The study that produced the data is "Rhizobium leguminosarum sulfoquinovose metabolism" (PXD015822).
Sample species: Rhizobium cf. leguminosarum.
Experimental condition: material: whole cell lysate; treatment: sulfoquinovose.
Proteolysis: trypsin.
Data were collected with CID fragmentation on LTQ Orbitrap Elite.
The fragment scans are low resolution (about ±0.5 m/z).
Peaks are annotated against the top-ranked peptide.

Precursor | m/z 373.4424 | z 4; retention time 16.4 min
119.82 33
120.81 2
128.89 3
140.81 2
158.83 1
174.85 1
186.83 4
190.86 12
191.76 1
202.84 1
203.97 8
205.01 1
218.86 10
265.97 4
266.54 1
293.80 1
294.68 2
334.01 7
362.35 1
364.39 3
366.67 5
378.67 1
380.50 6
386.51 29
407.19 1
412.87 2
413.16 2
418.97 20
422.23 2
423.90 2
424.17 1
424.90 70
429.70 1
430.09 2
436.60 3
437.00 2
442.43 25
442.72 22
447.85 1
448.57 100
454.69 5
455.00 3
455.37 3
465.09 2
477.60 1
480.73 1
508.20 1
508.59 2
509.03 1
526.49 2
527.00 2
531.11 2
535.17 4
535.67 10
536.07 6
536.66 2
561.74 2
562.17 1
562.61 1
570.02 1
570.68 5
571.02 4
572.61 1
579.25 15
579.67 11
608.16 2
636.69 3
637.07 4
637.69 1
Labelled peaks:
203.97 → y2
442.72 → y8²⁺
535.67 → y10²⁺
579.25 → y11²⁺
386.51 → y11³⁺
636.69 → y12²⁺
424.90 → y12³⁺
448.57 → y13³⁺
218.86 → b2
334.01 → b3
418.97 → y12-H2O³⁺
190.86 → a2
119.82 → imm(F)
ID: FADSGEKPKPTEGK
P(correct): 99%
PTMs: none; Chemical formula: C65H103N17O23; Calculated monoisotopic mass: 1489.7413 Da; Mass error: -0.5 ppm; Explained intensity: 68%; Bonds covered: 6 of 13; Order not fixed by the main ion series: G5-E6, K7-E12, G13-K14